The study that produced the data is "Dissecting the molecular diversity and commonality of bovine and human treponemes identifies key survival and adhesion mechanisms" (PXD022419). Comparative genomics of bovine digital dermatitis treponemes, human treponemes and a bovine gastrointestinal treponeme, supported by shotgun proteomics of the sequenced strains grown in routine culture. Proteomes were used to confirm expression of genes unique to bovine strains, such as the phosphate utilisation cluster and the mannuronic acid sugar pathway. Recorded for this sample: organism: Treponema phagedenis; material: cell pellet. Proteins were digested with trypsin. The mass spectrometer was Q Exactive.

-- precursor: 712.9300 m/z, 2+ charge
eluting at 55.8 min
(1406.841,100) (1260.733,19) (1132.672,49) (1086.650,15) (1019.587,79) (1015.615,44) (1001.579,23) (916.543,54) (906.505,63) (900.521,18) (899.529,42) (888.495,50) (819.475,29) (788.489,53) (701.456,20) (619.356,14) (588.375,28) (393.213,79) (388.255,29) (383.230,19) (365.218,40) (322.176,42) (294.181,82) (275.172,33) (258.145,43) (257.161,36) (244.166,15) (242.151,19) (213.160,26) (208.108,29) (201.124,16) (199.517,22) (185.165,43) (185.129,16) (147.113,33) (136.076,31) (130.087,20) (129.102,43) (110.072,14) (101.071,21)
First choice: QPLAVQSLSLIQK
Confidence: firm
Chemical formula: C64H113N17O19
Theoretical neutral mass: 1423.8399 Da
Error: +3.9 ppm
Matched intensity: 64%
Backbone bonds with an ion: 9 of 12
What each peak is: 101.071 -> a1, 129.102 -> y1-H2O, 130.087 -> y1-NH3, 147.113 -> y1, 185.129 -> int(LA), 201.124 -> int(SL), 208.108 -> b2-H2O, 242.151 -> int(IQ), 257.161 -> y2-H2O, 258.145 -> y2-NH3, 275.172 -> y2, 322.176 -> b3-NH3, 388.255 -> y3, 393.213 -> b4-NH3, 588.375 -> y5, 619.356 -> b6-H2O, 701.456 -> y6, 788.489 -> y7, 819.475 -> b8-H2O, 906.505 -> b9-H2O, 916.543 -> y8, 1015.615 -> y9, 1019.587 -> b10-H2O, 1086.650 -> y10, 1132.672 -> b11-H2O, 1260.733 -> b12-H2O